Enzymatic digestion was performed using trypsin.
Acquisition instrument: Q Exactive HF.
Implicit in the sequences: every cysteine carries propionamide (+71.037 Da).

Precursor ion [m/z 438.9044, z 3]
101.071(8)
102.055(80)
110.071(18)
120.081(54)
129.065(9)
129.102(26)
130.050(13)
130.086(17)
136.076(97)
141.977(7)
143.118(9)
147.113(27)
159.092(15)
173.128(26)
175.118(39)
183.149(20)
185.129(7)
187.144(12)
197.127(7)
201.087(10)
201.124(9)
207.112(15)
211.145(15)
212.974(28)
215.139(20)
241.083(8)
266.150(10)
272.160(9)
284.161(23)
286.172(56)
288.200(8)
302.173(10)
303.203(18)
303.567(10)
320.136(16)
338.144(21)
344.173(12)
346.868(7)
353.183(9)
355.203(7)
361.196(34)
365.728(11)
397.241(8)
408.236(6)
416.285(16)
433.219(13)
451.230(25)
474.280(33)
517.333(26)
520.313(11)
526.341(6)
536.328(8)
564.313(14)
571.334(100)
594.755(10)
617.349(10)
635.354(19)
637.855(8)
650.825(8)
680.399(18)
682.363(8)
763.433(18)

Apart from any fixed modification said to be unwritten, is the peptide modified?
No, none to report.

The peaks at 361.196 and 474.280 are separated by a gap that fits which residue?
The interval measures 113.084 and matches leucine or isoleucine (L/I), residue mass 113.084.

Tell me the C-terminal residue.
Arginine, written R.

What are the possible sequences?
LTSIAEEPLWR
Certainty: very high

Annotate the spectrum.
571.334 = y4; 102.055 = imm. E; 286.172 = y4^2; 175.118 = y1; 361.196 = y2; 474.280 = y3; 284.161 = b3-18; 215.139 = b2; 159.092 = imm. W; 187.144 = a2; 344.173 = y2-17; 302.173 = b3; 272.160 = SIA internal; 397.241 = b4-18; 682.363 = y5-18; 197.127 = b2-18

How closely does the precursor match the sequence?
Computed m/z 438.9066, giving -5.0 ppm error.

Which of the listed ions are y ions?
y1, y2, y3 and y4.